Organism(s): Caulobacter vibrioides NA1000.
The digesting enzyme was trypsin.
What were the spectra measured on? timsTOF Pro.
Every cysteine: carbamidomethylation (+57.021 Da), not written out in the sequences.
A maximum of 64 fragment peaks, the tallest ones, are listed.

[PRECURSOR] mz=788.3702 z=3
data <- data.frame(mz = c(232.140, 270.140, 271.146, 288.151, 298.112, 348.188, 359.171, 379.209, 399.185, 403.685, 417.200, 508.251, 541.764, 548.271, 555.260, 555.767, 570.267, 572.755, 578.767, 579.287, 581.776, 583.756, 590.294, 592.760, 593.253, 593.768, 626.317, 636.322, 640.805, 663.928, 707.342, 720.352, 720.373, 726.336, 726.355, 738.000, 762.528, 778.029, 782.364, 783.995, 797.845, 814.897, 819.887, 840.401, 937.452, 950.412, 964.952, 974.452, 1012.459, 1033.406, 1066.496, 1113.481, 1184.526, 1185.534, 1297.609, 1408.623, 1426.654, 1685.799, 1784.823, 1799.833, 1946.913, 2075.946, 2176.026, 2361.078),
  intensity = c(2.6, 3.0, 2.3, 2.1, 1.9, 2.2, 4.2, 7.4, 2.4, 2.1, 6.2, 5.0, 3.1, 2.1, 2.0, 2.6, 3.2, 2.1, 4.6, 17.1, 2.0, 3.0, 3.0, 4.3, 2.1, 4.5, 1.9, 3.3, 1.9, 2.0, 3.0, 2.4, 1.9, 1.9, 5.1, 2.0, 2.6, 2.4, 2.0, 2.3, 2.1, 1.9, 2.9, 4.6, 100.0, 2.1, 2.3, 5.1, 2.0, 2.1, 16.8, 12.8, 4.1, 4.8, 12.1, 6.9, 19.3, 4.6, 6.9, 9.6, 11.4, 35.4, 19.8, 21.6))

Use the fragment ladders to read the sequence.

The precursor sits at m/z 788.3702 with charge 3+, so the neutral mass is 2362.089 Da.

y series (read from the C-terminus; start 19.018, water plus a proton):
y2 232.140: +213.122 = a gap (could be G + R, or N + V, in either order)
y3 379.209: +147.069 = F
y4 508.251: +129.042 = E
y5 579.287: +71.036 = A
y6 726.355: +147.068 = F
y7 840.401: +114.046 = N
y8 937.452: +97.051 = P
y9 1066.496: +129.044 = E
y? 1799.833: +733.337 = residues not identified by this step
y? 1946.913: +147.080 = F
y? 2075.946: +129.033 = E
Between the last y ion and the whole peptide (MH+): 287.15 = a gap (could be M + R, in either order)

From a start of one proton (1.007), the b ions read from the N-terminal end:
b? 288.151: +287.144 = a gap (could be M + R, or T + W, in either order)
b? 417.200: +129.049 = E
b? 950.412: +533.212 = residues not identified by this step
b? 1113.481: +163.069 = Y
b? 1184.526: +71.045 = A
b? 1297.609: +113.083 = L/I
b? 1426.654: +129.045 = E
b? 1784.823: +358.169 = residues not identified by this step

From b 950.412, y 1799.833 and the neutral mass: 386.14 = residues not identified by this step

Combined: {287.144}EF{386.14}YALEPNFAEF{213.122}. These steps give only the mass of each gap. L is written for L/I.

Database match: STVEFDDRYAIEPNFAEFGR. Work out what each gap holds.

The gap of 287.144 is STV, calculated 287.148.
The gap of 386.14 is DDR, calculated 386.155.
The gap of 213.122 is GR, calculated 213.123.
The peptide's calculated mass is 2362.087 Da.

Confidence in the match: 99%
Fragment ions: 232.140 -> y2; 270.140 -> b3-H2O; 288.151 -> b3; 359.171 -> internal PNF; 379.209 -> y3; 399.185 -> b4-H2O; 417.200 -> b4; 508.251 -> y4; 579.287 -> y5; 581.776 -> y10-NH3 2+; 583.756 -> b10-H2O 2+; 590.294 -> y10 2+; 592.760 -> b10 2+; 707.342 -> y12 2+; 726.355 -> y6; 782.364 -> parent-H2O 3+; 840.401 -> y7; 937.452 -> y8; 950.412 -> b8; 964.952 -> y16-H2O 2+; 1066.496 -> y9; 1113.481 -> b9; 1184.526 -> b10; 1185.534 -> b10 isotope; 1297.609 -> b11; 1408.623 -> b12-H2O; 1426.654 -> b12; 1784.823 -> b15; 1799.833 -> y15; 1946.913 -> y16; 2075.946 -> y17